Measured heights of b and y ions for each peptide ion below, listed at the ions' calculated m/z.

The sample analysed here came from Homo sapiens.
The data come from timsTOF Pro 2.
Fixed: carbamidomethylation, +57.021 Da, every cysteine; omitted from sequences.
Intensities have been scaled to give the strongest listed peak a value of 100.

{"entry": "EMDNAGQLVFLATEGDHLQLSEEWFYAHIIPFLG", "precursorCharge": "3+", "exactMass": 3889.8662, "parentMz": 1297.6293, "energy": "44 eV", "peakList": [[1673.280, 50, "b29^2+"], [1573.305, 23, "y27^2+"], [1337.153, 21, "y23^2+"], [1301.634, 48, "y22^2+"], [1289.620, 79, "b12"], [1218.582, 48, "b11"], [1035.484, 52, "b19^2+"], [859.361, 23, "b8"], [659.413, 33, "y6"], [561.197, 77, "b5"], [490.160, 58, "b4"], [434.258, 21, "y8^2+"], [433.245, 100, "y4"]]}

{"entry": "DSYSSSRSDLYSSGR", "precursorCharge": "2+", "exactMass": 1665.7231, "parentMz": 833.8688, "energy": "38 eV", "peakList": [[1492.619, 56, "b14"], [1435.597, 72, "b13"], [985.386, 69, "b9"], [884.411, 87, "y8"], [797.379, 28, "y7"], [682.352, 64, "y6"], [453.162, 100, "b4"], [406.204, 26, "y4"], [319.172, 95, "y3"]]}

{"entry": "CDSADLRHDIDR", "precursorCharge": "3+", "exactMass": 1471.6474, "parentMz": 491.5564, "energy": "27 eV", "peakList": [[656.816, 48, "y11^2+"], [655.316, 24, "y5"], [599.302, 73, "y10^2+"], [592.262, 45, "b10^2+"], [555.786, 43, "y9^2+"], [535.720, 18, "b9^2+"], [520.268, 65, "y8^2+"], [518.257, 8, "y4"], [462.754, 100, "y7^2+"], [434.134, 30, "b4"], [406.212, 16, "y6^2+"], [403.230, 67, "y3"], [363.097, 17, "b3"], [328.162, 19, "y5^2+"], [290.146, 22, "y2"], [276.065, 32, "b2"]]}

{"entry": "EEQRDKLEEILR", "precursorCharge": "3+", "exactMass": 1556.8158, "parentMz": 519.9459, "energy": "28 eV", "peakList": [[1157.543, 19, "b9"], [899.458, 56, "b7"], [786.374, 66, "b6"], [772.456, 60, "y6"], [659.372, 61, "y5"], [658.279, 84, "b5"], [586.343, 34, "y9^2+"], [530.330, 100, "y4"], [450.233, 18, "b7^2+"], [401.287, 19, "y3"], [272.130, 37, "b4^2+"]]}

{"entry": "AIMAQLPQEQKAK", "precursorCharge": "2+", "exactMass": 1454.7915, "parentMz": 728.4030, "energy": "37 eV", "peakList": [[1271.678, 31, "y11"], [1140.637, 43, "y10"], [1069.600, 34, "y9"], [941.541, 60, "y8"], [853.460, 35, "b8"], [828.457, 100, "y7"], [731.405, 9, "y6"], [725.401, 25, "b7"], [628.349, 54, "b6"], [603.346, 30, "y5"], [515.265, 57, "b5"], [474.303, 55, "y4"], [387.206, 37, "b4"], [346.245, 44, "y3"], [316.169, 58, "b3"], [185.128, 36, "b2"]]}

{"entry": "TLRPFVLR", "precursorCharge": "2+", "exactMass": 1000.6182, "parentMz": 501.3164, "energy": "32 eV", "peakList": [[827.514, 21, "b7"], [714.430, 35, "b6"], [631.393, 100, "y5"], [615.361, 29, "b5"], [534.340, 6, "y4"], [387.271, 12, "y3"], [371.240, 17, "b3"]]}

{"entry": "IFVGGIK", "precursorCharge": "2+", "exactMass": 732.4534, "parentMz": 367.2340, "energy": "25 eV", "peakList": [[620.377, 85, "y6"], [473.308, 100, "y5"], [417.250, 10, "b4"], [374.240, 63, "y4"], [317.218, 61, "y3"], [261.160, 58, "b2"], [260.197, 23, "y2"]]}

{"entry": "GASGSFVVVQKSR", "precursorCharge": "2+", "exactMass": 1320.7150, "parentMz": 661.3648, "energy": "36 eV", "peakList": [[1193.664, 58, "y11"], [1106.632, 45, "y10"], [1049.610, 29, "y9"], [962.578, 12, "y8"], [815.510, 72, "y7"], [716.441, 63, "y6"], [705.357, 12, "b8"], [617.373, 72, "y5"], [606.288, 27, "b7"], [518.305, 60, "y4"], [507.220, 47, "b6"], [390.246, 100, "y3"], [360.151, 43, "b5"], [262.151, 57, "y2"]]}

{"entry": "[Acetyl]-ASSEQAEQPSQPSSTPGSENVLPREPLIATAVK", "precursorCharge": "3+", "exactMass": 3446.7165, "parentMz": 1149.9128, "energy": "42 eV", "peakList": [[1288.190, 27, "y25^2+"], [1194.720, 38, "y11"], [1132.118, 62, "y22^2+"], [1057.443, 60, "b10"], [1040.076, 75, "y20^2+"], [946.036, 40, "y18^2+"], [897.510, 22, "y17^2+"], [873.358, 44, "b8"], [745.300, 84, "b7"], [654.406, 40, "y12^2+"], [616.257, 100, "b6"], [597.864, 75, "y11^2+"], [549.338, 89, "y10^2+"], [545.220, 91, "b5"]]}

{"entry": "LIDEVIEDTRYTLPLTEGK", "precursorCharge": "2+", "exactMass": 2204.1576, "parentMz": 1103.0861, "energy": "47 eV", "peakList": [[1561.811, 25, "b13"], [1278.705, 30, "y11"], [1177.658, 23, "y10"], [1021.556, 23, "y9"], [644.361, 100, "y6"], [570.313, 89, "b5"], [471.245, 25, "b4"], [434.225, 86, "y4"]]}

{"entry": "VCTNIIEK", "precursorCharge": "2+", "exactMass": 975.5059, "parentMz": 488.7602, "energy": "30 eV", "peakList": [[877.445, 100, "y7"], [717.414, 95, "y6"], [616.366, 42, "y5"], [502.324, 91, "y4"], [389.239, 89, "y3"], [276.155, 60, "y2"], [260.106, 69, "b2"]]}